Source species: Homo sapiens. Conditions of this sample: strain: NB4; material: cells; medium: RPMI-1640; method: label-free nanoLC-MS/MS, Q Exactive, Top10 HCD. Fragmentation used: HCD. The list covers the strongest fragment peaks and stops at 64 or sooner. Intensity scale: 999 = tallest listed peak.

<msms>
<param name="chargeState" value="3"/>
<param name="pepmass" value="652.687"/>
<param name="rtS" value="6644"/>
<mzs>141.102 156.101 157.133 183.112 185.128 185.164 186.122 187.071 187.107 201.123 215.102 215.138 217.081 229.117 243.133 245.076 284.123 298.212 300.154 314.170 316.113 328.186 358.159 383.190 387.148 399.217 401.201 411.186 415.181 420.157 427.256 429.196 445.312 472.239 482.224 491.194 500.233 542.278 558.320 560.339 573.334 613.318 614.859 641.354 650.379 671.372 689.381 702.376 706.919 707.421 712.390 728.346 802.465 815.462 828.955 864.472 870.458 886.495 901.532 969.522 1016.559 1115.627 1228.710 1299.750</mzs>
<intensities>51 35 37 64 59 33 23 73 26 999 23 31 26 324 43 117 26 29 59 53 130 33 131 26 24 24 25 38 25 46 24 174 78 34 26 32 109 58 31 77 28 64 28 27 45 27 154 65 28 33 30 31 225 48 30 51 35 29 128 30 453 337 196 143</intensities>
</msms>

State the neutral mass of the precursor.
1955.039 Da, where the mass equals 3 times (m/z − 1.00728).

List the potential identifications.
DLADELALVDVIEDKLKG [0.99]

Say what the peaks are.
LA-CO internal 157.13
LA internal 185.13
y2-H2O 186.12
AD internal 187.07
y2-NH3 187.11
a2 201.12
VD internal 215.10
EL-CO internal 215.14
DE-CO internal 217.08
b2 229.12
EL internal 243.13
DE internal 245.08
LAL internal 298.21
b3 300.15
ELA internal 314.17
ADE internal 316.11
LVD internal 328.19
DEL internal 358.16
b4 415.18
ELAL internal 427.26
LADE internal 429.20
y4 445.31
y10²⁺ 558.32
y5 560.34
y11²⁺ 614.86
y12²⁺ 650.38
y6-H2O 671.37
y6 689.38
y13²⁺ 706.92
y13²⁺ M+1 707.42
b7 728.35
y7 802.47
y15²⁺ 828.96
y16²⁺ 864.47
y8 901.53
y9 1016.56
y10 1115.63
y11 1228.71
y12 1299.75

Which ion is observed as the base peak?
m/z 201.123 is due to a2, that is, the first 2 residues (DL), charge 1+, minus CO.

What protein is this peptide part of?
L-lactate dehydrogenase A chain (LDHA, P00338), residues 43 to 60.

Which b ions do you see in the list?
b2, b3, b4 and b7.

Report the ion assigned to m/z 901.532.
The identity of the m/z 901.532 peak is y8: the last 8 residues (VIEDKLKG), charge 1+.